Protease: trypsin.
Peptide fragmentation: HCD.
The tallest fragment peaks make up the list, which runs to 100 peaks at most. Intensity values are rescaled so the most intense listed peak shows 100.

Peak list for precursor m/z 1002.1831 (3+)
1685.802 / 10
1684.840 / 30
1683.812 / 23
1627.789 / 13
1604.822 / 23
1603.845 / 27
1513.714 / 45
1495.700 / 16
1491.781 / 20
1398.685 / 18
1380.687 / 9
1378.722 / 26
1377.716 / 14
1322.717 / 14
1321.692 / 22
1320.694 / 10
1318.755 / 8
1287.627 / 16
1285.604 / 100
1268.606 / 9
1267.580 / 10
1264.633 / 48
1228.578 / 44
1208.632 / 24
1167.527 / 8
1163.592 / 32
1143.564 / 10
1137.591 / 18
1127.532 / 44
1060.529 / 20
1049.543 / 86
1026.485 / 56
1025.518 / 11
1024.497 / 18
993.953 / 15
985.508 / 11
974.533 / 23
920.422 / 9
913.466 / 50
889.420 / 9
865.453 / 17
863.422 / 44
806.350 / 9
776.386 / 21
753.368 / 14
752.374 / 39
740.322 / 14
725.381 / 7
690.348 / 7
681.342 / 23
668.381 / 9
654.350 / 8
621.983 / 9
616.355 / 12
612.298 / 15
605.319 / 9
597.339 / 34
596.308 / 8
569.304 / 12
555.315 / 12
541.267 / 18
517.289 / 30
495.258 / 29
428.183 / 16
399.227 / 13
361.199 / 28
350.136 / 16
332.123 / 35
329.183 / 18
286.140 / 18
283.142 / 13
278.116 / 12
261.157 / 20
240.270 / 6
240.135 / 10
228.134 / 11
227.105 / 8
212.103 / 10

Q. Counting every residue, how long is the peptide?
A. The peptide is 28 residues long.

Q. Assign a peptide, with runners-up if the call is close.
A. GSKPNLPESNIAIGIDLGTTYSC(+57.02)VGVWR, firm

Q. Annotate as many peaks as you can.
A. 361.199 = y2 | 517.289 = y4 | 616.355 = y5 | 776.386 = y6 | 863.422 = y7 | 1026.485 = y8 | 1127.532 = y9 | 1228.578 = y10 | 1285.604 = y11 | 1398.685 = y12 | 1513.714 = y13 | 1683.812 = y15 | 597.339 = b6 | 1024.497 = b10 | 1137.591 = b11 | 569.304 = b11++ | 1208.632 = b12 | 1378.722 = b14 | 1267.580 = y11-H2O | 1380.687 = y12-H2O | 1495.700 = y13-H2O | 596.308 = b12-NH3++ | 1264.633 = b25-NH3++ | 212.103 = internal PN | 227.105 = internal PE | 228.134 = internal NL | 286.140 = internal GID | 399.227 = internal IGID | 612.298 = internal PESNIA
Another precursor seems to contribute: DSFYNLTNPSIAWSFNK [z=2] - 261.157 = y2 | 350.136 = b3 | 495.258 = y4 | 740.322 = b6 | 752.374 = y6 | 865.453 = y7 | 1049.543 = y9 | 1163.592 = y10 | 1377.716 = y12